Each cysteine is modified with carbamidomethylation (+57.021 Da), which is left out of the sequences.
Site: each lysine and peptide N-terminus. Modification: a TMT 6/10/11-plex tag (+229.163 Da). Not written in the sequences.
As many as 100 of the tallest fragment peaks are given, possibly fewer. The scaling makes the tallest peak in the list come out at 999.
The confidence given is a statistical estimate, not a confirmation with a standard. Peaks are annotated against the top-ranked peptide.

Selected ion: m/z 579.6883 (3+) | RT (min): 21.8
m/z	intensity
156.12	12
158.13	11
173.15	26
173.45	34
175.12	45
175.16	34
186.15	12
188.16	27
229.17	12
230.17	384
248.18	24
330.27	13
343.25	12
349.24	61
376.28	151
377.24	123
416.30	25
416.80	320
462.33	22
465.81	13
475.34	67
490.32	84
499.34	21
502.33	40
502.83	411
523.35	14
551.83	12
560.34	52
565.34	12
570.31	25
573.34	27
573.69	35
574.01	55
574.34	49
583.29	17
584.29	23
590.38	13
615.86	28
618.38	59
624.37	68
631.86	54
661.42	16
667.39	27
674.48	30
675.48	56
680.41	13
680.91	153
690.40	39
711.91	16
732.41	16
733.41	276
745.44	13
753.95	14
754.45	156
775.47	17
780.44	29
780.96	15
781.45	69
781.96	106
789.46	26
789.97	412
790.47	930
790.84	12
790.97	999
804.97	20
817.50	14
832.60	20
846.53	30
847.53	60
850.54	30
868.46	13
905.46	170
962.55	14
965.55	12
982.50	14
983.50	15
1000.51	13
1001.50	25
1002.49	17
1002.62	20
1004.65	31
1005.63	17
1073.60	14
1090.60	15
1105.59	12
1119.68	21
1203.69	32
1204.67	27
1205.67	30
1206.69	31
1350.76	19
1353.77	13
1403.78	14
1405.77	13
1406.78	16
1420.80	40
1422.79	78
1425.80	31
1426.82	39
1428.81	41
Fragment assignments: 376.28 [y1 +K], 475.34 [y2 +V], 832.60 [y3 +K], 416.80 [y3 2+], 1004.65 [y5 +GD], 502.83 [y5 2+], 1119.68 [y6 +D], 560.34 [y6 2+], 624.37 [y7 2+ +Q], 680.91 [y8 2+ +L], 377.24 [b1 +F], 490.32 [b2 +L], 618.38 [b3 +Q], 733.41 [b4 +D], 905.46 [b6 +GD], 631.86 [b7 2+ +K], 465.81 [y4-NH3 2+], 551.83 [y6-NH3 2+], 615.86 [y7-NH3 2+], 349.24 [a1], 462.33 [a2], 590.38 [a3], 573.69 [prec-H2O 3+], 574.01 [prec-NH3 3+], 230.17 [whole tag]
First choice: FLQDGDKVK, probability 0.99
PTMs: only the fixed ones
Chemical formula: C71[13C]12H136N15[15N]3O21
Calculated monoisotopic mass: 1736.0441 Da
Mass error: -0.6 ppm
Explained intensity: 38%
Bonds covered: 7 of 8
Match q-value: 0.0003
Neutral mass: 1736.043 Da
Residues whose order the peaks leave open: G5-D6

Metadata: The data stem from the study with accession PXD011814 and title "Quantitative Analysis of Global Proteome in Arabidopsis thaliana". The sample material stems from Arabidopsis thaliana. Sample conditions: material: seedling. Digestion protease: trypsin. MS2 spectra: HCD, acquired on Q Exactive.